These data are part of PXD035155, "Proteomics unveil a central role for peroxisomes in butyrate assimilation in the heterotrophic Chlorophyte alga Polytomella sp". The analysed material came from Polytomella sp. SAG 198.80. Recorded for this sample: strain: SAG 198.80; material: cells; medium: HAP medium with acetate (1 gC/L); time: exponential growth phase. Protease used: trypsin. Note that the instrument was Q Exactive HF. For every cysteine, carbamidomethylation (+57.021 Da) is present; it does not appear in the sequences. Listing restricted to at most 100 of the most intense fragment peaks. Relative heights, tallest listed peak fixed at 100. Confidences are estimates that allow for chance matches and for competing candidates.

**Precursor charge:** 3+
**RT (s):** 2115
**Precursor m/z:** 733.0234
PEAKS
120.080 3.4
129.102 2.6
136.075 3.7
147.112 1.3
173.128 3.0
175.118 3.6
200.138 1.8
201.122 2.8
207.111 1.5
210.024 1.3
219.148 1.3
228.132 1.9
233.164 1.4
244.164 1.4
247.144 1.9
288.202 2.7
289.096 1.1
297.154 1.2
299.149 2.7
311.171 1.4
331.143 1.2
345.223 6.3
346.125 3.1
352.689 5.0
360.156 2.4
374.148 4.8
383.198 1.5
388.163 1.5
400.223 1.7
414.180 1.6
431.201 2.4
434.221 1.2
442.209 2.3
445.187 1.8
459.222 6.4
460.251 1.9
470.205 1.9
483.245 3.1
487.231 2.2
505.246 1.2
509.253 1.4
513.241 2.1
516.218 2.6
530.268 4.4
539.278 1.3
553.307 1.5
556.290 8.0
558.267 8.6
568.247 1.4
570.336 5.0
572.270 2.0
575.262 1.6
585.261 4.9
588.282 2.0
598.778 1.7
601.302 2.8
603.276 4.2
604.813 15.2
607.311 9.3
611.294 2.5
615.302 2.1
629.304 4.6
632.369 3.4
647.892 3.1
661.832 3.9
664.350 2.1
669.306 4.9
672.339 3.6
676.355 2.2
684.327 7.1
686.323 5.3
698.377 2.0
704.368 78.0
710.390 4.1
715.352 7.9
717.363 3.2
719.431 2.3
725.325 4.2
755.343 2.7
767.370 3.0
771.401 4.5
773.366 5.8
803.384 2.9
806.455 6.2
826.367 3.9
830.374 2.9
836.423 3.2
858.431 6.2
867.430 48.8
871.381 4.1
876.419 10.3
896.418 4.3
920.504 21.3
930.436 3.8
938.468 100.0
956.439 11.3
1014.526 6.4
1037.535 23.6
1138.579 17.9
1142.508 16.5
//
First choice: LGCGAVAGSTGQTVAYPFDVAR
ID confidence: highly likely, 95%
Chemical formula: C95H149N27O31S; Cleavages seen: 14 of 21; Source protein: Mitochondrial carrier protein (PPAR00522_LOCUS17416, A0A7S0YN92); Protein positions: 237-258; Neutral mass: 2196.048 Da; Stretches of unproven order: L1-C3, A5-V6, S9-Q12, V20-A21
Labelled peaks: 120.080 (F immonium); 136.075 (Y immonium); 173.128 (internal TV-CO); 175.118 (y1); 201.122 (internal TV); 228.132 (internal GAV); 289.096 (internal CGA); 331.143 (b3); 345.223 (y3); 352.689 (y6 2+); 360.156 (internal PFD); 388.163 (b4); 434.221 (y7 2+); 459.222 (internal PFDV); 460.251 (y4); 558.267 (b6); 607.311 (y5); 611.294 (b7-H2O); 629.304 (b7); 686.323 (b8); 704.368 (y6); 755.343 (b9-H2O); 867.430 (y7); 938.468 (y8); 1037.535 (y9); 1138.579 (y10)